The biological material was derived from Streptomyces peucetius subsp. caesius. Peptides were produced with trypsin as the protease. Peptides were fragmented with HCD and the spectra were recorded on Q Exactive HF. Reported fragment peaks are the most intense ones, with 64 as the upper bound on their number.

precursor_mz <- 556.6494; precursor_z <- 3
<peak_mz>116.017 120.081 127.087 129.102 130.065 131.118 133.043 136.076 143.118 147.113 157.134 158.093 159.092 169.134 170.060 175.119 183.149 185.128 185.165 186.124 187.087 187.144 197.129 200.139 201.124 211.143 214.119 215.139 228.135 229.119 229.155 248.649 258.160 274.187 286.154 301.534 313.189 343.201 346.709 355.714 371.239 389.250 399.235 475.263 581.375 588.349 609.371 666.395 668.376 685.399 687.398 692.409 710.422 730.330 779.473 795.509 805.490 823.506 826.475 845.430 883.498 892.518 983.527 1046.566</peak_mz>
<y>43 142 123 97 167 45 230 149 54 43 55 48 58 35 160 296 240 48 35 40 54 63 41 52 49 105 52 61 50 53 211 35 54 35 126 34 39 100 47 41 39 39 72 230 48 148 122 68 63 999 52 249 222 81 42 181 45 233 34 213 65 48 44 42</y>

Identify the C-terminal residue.
Arginine, written R.

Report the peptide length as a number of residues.
Residue count: 14.

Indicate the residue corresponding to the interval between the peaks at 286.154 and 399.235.
gap=113.081; residue=leucine or isoleucine (L/I); residue mass=113.084

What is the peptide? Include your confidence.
{"ERIPLTLC(cam)PLSNVR": "99%"}

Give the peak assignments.
ion	m/z
y1	175.12
y2	274.19
y4	475.26
y5	588.35
y6	685.40
y6++	343.20
y7	845.43
b2	286.15
b3	399.24
b4++	248.65
b5	609.37
b6	710.42
b6++	355.71
b7	823.51
b8	983.53
y1-NH3	158.09
y6-NH3	668.38
b6-H2O	692.41
b6-H2O++	346.71
b7-H2O	805.49
a2	258.16
a3	371.24
a5	581.38
a7	795.51
int IP-CO	183.15
int NV-CO	186.12
int LT-CO	187.14
int LT-H2O	197.13
int LS	201.12
int IP	211.14
int NV	214.12
int LT	215.14
imm C(cam)	133.04

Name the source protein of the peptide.
Adenine deaminase (OGH68_11535, A0ABY6I7V2), residues 230 to 243.

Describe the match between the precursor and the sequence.
Expected m/z 556.6469; deviation +4.5 ppm.

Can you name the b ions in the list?
b2, b3, b4, b5, b6, b7 and b8.